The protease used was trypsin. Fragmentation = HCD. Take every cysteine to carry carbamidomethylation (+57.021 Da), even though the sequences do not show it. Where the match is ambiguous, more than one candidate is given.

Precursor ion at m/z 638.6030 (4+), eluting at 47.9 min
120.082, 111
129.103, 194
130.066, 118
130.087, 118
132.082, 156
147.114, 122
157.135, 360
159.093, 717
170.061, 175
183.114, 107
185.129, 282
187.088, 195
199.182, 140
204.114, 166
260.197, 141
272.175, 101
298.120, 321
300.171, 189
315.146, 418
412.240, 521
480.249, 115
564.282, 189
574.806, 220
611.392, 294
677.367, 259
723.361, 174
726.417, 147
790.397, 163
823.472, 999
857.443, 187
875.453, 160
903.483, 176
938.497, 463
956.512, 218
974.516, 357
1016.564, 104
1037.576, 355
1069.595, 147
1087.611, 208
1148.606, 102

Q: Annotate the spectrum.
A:
823.472 → y(7)
159.093 → imm(W)
412.240 → y(7)^2
938.497 → y(8)
315.146 → int(WQ)
157.135 → a(2)
974.516 → b(10)
1037.576 → y(9)
611.392 → y(5)
185.129 → b(2)
677.367 → int(PDTHLL)
574.806 → y(10)-NH3^2
956.512 → b(10)-H2O
1087.611 → b(11)
129.103 → y(1)-H2O
300.171 → int(IW)
564.282 → int(PDTHL)
857.443 → b(9)-H2O
875.453 → b(9)
726.417 → y(6)
1069.595 → b(11)-H2O
260.197 → y(2)
147.114 → y(1)
130.087 → y(1)-NH3
1148.606 → y(10)-NH3
272.175 → int(IW-CO)

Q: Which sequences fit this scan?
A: LATGSKDTTVIIWQVDPDTHLLK (very high)

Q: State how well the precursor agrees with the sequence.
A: The computed m/z is 638.5996; the error is therefore +5.3 ppm.

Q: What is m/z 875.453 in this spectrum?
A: The peak at m/z 875.453 is assigned to b(9), which represents the first 9 residues (LATGSKDTT), charge 1+.